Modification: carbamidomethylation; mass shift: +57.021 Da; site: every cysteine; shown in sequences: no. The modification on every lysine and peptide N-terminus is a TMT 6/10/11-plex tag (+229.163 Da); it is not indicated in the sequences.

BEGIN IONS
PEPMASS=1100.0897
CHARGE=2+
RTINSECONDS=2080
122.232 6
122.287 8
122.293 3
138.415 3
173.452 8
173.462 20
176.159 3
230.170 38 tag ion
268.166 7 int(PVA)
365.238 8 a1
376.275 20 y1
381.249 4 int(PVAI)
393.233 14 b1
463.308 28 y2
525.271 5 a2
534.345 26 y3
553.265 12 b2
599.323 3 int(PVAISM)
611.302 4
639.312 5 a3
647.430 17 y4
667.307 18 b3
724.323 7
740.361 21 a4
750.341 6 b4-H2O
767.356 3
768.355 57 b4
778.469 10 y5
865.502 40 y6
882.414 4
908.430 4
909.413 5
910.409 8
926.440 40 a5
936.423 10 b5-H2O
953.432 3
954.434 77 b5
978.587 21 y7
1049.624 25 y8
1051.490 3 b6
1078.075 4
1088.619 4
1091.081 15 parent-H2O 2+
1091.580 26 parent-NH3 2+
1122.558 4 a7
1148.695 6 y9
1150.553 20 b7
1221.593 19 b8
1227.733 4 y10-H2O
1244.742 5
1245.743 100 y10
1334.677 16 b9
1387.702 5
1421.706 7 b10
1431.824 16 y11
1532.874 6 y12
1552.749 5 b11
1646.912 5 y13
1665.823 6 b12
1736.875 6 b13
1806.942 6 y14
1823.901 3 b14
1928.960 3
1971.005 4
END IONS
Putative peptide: YCNTWPVAISMLASK [99%]
Modifications: only the fixed ones
Precursor mass error: +0.7 ppm
Cleavages seen: 14 of 14
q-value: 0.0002
Protein: Sorbitol dehydrogenase (SORD, Q00796)
Location: 300-314
Protein's organism: Homo sapiens
Measured neutral mass: 2198.165 Da

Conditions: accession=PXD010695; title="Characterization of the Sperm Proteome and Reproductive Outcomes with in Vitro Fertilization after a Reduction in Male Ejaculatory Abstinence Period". Sampled organism(s): Homo sapiens. Sample details: material: sperm from semen; clinical group: normal. Cleavage enzyme: trypsin. Data were collected with HCD fragmentation on Orbitrap Fusion.